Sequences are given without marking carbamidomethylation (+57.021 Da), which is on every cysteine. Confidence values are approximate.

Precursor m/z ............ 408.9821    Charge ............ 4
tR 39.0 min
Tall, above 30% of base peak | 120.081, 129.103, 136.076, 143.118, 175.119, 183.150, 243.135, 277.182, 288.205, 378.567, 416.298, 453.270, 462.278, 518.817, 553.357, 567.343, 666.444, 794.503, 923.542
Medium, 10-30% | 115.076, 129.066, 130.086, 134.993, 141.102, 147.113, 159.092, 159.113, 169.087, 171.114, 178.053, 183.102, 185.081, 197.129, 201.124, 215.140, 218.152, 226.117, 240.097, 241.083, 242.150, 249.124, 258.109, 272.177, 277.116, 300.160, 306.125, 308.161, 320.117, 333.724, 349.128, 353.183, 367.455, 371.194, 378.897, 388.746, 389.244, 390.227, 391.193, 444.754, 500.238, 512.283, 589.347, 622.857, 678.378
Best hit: AGLEEPLEQIHKIR (prob. 0.99)
Modified residues: none
Formula: C72H121N21O22
Calculated mass: 1631.8995 Da
Explained intensity: 59%
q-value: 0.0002
Observed mass: 1631.899 Da
Residues the ladder does not order: A1-G2
Fragment assignments:
129.07	b2
143.12	int GL-CO
171.11	int GL
175.12	y1
215.14	int LE-CO
240.10	int EQ-H2O
242.15	b3
243.14	int LE
258.11	int EQ
277.18	y4 2+
288.21	y2
333.72	y5 2+
353.18	b4-H2O
371.19	b4
378.57	y9 3+
389.24	y6-NH3 2+
416.30	y3
453.27	y7-H2O 2+
462.28	y7 2+
500.24	b5
518.82	y8 2+
553.36	y4
567.34	y9 2+
622.86	y10-H2O 2+
666.44	y5
794.50	y6
923.54	y7

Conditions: This sample is of Arabidopsis thaliana origin. Sample conditions: strain: Col-0; material: seedlings; time: 2 weeks old. Proteins were cut into peptides with trypsin. Tandem mass spectra were obtained on Q Exactive by means of HCD fragmentation.